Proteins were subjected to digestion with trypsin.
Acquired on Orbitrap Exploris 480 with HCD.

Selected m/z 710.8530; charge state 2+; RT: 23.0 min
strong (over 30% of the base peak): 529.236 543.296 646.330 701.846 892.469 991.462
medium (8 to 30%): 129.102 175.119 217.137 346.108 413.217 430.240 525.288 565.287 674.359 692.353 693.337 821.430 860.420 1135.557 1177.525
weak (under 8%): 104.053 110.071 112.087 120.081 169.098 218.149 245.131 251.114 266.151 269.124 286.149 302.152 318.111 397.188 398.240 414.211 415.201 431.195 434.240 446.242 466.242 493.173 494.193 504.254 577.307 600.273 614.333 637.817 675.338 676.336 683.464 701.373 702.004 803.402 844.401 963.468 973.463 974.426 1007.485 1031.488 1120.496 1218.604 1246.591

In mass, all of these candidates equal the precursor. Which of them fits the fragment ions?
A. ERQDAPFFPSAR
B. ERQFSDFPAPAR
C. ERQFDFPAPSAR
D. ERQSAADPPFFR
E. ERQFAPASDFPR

Candidate A, ERQDAPFFPSAR. Matched fragment ions of the b and y series: 16 for A, 9 for B, 11 for C, 8 for D and 9 for E.

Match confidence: 99%
Peaks accounted for:
ion	m/z
immonium R-NH3	112.087
immonium F	120.081
AP internal	169.098
y1	175.119
b2-NH3	269.124
b2	286.149
b3-NH3	397.188
y4-NH3	413.217
b3	414.211
y4	430.240
y9++	504.254
b4	529.236
y5	577.307
b5	600.273
y11-NH3++	637.817
y11++	646.330
precursor-H2O++	701.846
y7	821.430
b7	844.401
y8	892.469
a8	963.468
b8-H2O	973.463
b8-NH3	974.426
b8	991.462
y9	1007.485
y10	1135.557
b11	1246.591
Looks chimeric with: MIGEMGEGLSGGQR, 2+, precursor 711.33. Ions: b2 245.131, b3 302.152, b4 431.195, y7 674.359, y8 803.402, y9 860.420, y12 1177.525